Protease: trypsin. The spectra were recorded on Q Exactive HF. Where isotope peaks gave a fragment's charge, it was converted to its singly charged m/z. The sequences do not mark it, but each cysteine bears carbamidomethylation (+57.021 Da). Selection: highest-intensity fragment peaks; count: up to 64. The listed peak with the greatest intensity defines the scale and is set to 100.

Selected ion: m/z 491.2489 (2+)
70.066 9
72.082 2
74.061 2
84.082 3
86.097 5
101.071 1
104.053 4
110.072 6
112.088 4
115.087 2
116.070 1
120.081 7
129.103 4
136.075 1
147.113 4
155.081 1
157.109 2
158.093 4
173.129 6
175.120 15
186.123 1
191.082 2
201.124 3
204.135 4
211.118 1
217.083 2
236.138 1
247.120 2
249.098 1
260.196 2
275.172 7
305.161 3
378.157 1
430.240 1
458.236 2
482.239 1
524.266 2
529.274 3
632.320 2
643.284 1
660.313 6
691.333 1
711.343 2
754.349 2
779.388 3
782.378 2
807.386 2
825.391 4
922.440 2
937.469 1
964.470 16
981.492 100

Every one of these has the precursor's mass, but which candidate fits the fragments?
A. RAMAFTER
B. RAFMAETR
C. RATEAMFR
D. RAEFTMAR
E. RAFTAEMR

C = RATEAMFR. The counts of b and y ions that match are 4 for A, 4 for B, 8 for C, 4 for D and 4 for E.

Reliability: near certain, 99%
Peak annotations: 74.061 is imm T; 104.053 is imm M; 112.088 is imm R-NH3; 120.081 is imm F; 157.109 is y1-H2O; 158.093 is y1-NH3; 175.120 is y1; 211.118 is b2-NH3; 305.161 is y2-NH3; 430.240 is a4; 458.236 is b4; 482.239 is precursor-H2O(2+); 524.266 is y4; 529.274 is b5; 632.320 is a6; 643.284 is b6-NH3; 660.313 is b6; 754.349 is y6; 779.388 is a7; 807.386 is b7; 825.391 is y7; 981.492 is precursor